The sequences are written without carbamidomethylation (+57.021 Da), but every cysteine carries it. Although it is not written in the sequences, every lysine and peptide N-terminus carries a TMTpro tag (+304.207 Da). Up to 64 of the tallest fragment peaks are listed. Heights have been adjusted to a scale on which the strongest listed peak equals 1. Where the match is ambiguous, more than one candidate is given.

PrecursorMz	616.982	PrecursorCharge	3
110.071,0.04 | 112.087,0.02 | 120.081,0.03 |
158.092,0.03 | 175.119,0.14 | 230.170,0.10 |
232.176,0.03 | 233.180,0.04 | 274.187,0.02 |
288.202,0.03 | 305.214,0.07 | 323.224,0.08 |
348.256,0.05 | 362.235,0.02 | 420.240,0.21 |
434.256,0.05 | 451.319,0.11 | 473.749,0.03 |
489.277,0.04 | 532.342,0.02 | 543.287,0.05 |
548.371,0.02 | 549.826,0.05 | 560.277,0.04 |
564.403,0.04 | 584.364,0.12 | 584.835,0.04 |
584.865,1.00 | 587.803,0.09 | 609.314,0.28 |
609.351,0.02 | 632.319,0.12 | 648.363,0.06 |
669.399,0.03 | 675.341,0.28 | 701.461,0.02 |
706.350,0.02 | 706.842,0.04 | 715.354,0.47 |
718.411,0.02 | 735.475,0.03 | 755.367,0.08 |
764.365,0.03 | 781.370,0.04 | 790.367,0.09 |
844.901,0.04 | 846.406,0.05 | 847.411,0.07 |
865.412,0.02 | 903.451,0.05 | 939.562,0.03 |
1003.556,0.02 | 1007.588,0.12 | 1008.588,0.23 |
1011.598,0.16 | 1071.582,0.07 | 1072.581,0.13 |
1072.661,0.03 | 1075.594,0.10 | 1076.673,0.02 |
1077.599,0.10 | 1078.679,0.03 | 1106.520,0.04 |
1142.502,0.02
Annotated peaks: 175.12: y1 +R, 288.20: y2 +L, 489.28: y4 +SN, 675.34: y6 +GE, 790.37: y7 +N[Deamidated], 903.45: y8 +L, 609.31: y11(2+) +TGR, 715.35: y13(2+) +PN[Deamidated], 420.24: b1 +D, 632.32: b3 +PN[Deamidated], 473.75: b6(2+) +TGR, 587.80: b8(2+) +LN[Deamidated], 781.37: b12(2+), 158.09: y1-17, 706.35: y13-18(2+), 706.84: y13-17(2+), 112.09: imm(R-17), 305.21: intact tag
Sequence: DPN[Deamidated]TGRLN[Deamidated]GESNLR (98%)
Monoisotopic mass: 1847.9298 Da
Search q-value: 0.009
Protein match: Apolipoprotein B-100 (APOB, P04114)
Residues whose order the peaks leave open: P2-N3, T4-R6, G9-E10, S11-N12

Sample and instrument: The sample comes from Homo sapiens. The protein sample was treated with trypsin for digestion. The fragmentation method was HCD, and the measurements were made on Orbitrap Exploris 480.